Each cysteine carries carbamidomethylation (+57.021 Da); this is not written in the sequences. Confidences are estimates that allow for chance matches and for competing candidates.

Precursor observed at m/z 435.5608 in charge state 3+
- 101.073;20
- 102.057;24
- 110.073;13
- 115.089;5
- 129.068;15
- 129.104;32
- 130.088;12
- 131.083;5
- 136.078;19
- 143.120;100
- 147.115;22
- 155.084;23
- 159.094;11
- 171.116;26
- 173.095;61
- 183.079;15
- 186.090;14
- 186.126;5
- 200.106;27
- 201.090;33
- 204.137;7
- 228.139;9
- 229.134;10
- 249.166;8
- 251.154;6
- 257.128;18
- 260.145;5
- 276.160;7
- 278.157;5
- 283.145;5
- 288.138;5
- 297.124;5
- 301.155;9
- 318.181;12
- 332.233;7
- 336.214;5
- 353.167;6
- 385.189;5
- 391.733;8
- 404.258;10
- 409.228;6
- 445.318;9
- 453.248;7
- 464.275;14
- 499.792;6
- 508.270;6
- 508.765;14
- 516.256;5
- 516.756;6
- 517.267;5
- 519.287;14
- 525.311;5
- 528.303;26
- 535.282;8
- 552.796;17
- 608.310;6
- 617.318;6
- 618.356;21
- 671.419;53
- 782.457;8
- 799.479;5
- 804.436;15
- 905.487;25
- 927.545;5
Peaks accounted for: 147.115: y1; 276.160: y2; 404.258: y3; 519.287: y4; 260.145: y4^2+; 618.356: y5; 804.436: y6; 905.487: y7; 453.248: y7^2+; 552.796: y9^2+; 617.318: y10^2+; 201.090: b2; 129.104: y1-H2O; 130.088: y1-NH3; 508.270: y8-H2O^2+; 508.765: y8-NH3^2+; 608.310: y10-H2O^2+; 183.079: b2-H2O; 173.095: a2; 283.145: AQT-H2O internal; 301.155: AQT internal; 101.073: Q immonium; 102.057: E immonium; 159.094: W immonium
Plausible peptides: {"AEAQTWVDKEK": "99%"}
PTMs: none
Theoretical neutral mass: 1303.6408 Da
Mass error: +15.1 ppm
Matched intensity: 43%
Bond coverage: 9 of 10
Precursor neutral mass: 1303.661 Da
Order taken from the database: A3-Q4

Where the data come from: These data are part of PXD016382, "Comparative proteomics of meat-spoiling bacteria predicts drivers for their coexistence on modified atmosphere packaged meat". The sample: material: bacterial cells; medium: meat simulation medium; time: exponential growth phase. Protease used: trypsin. The measurements used Q Exactive HF-X as the mass spectrometer and HCD for fragmentation.